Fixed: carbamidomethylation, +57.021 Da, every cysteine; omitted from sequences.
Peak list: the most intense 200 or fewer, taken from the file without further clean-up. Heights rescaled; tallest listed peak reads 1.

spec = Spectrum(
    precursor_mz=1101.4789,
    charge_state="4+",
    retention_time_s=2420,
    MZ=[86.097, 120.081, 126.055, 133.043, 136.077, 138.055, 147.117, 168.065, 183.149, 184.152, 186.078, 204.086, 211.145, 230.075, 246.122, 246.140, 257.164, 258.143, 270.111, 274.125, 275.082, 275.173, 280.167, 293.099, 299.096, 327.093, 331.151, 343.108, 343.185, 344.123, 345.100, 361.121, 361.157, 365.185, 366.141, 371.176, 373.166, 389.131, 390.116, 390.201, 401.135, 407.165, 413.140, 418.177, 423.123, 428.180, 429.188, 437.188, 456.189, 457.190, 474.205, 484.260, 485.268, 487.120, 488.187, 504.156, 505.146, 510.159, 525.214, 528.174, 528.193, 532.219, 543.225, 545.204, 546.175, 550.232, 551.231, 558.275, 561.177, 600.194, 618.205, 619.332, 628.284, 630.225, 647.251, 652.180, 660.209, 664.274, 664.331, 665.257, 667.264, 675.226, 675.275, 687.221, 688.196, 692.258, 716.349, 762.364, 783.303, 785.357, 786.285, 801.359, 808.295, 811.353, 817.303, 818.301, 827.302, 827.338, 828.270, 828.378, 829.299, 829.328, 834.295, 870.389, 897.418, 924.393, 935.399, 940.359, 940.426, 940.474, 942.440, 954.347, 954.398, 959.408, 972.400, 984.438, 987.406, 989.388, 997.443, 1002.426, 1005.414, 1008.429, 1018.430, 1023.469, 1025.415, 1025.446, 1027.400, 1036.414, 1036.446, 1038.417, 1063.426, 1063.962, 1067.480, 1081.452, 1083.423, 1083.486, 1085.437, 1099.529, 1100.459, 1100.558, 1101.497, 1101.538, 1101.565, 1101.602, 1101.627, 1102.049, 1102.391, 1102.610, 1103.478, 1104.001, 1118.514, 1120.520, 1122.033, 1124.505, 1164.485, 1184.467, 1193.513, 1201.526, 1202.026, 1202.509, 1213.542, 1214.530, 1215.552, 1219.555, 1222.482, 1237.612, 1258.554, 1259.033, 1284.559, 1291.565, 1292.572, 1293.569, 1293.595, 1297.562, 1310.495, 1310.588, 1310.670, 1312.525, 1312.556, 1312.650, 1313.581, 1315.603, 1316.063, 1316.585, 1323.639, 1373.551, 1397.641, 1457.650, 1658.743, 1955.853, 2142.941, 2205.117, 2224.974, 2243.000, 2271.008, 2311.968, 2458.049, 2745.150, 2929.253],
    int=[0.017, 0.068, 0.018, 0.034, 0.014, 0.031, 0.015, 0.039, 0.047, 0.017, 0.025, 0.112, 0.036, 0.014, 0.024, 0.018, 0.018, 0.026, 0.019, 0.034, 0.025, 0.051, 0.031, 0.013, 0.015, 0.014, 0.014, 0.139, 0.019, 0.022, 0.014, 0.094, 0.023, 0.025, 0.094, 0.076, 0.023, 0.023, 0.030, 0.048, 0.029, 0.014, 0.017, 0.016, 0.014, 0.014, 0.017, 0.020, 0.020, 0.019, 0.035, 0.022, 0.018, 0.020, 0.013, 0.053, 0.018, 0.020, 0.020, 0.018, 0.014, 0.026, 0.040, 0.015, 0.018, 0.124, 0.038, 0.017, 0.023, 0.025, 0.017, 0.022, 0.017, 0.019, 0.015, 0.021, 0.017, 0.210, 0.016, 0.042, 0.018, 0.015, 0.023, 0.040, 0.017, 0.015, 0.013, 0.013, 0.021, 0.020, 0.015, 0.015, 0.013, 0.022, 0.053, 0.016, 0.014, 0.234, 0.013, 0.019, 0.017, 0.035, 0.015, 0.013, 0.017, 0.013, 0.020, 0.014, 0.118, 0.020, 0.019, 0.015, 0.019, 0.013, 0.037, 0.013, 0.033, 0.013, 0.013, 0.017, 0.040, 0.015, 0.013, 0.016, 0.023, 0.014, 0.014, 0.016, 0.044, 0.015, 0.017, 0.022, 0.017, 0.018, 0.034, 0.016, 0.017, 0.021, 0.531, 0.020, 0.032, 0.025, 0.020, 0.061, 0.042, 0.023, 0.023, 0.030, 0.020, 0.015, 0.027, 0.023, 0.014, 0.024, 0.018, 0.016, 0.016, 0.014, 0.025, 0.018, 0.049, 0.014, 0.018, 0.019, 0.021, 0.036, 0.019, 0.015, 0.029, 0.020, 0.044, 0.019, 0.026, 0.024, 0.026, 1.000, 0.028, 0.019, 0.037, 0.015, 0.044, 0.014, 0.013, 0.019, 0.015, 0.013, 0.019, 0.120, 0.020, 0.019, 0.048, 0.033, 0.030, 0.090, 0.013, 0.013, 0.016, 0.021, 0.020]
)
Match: EACLSNCGLITTHPELCDAVCGGNDGGSFPICLYNCDQK
ID confidence: 99%
Precursor mass error: +7.7 ppm
Explained intensity: 51%
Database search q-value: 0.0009
Neutral mass: 4401.886 Da
Identified fragments: y10+ = 1310.588, y6+ = 827.338, y5+ = 664.274, b3-H2O+ = 343.108, y4+ = 550.232, b13+ = 1457.650, y7+ = 940.426, b3+ = 361.121, int PIC = 371.176, Imm-F = 120.081, b7-H2O+ = 817.303, y2+ = 275.173, y9+ = 1213.542, b19+ = 2142.941, y3+ = 390.201, int PI-CO = 183.149, b18++ = 1036.446, y10-H2O+ = 1292.572, b9+ = 1005.414, b5-H2O+ = 543.225, int CLYN = 551.231, int PI = 211.145, b4+ = 474.205, int CL = 274.125, y8-NH3+ = 1083.423, Imm-C(cam) = 133.043, b9-H2O+ = 987.406, b20-NH3+ = 2224.974, int NCD = 390.116, b10+ = 1118.514, y2-NH3+ = 258.143, y10-H2O+ M+1 = 1293.595, y4-H2O+ = 532.219, b21++ M+1 = 1202.026, int NC = 275.082, int CLS = 361.157, int CGGN = 389.131, b6+ = 675.275, int GGND = 344.123, int PICL = 484.260, b25+ = 2745.150, y14+ = 1658.743, int CLY = 437.188, b4-H2O+ = 456.189, y16-H2O++ = 935.399, b23++ = 1258.554, b11+ = 1219.555, y10-H2O+ M+1 = 1293.569, y9+ M+2 = 1215.552, y19++ = 1081.452, y2-H2O+ = 257.164, b11-NH3+ = 1202.509, Imm-L/I = 86.097, b7-H2O+ M+1 = 818.301, y1+ = 147.117, y5-NH3+ = 647.251, y13++ = 801.359, y9+ M+1 = 1214.530, Imm-Y = 136.077, int ND = 230.075, int CGL = 331.151, b21++ = 1201.526

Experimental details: Organism(s): Schistosoma haematobium. Conditions of this sample: run type: fraction series; strain: Egyptian strain; extract: OFFGEL fraction, trypsin digest; fraction: 4. Enzyme: trypsin. Measured on TripleTOF 5600.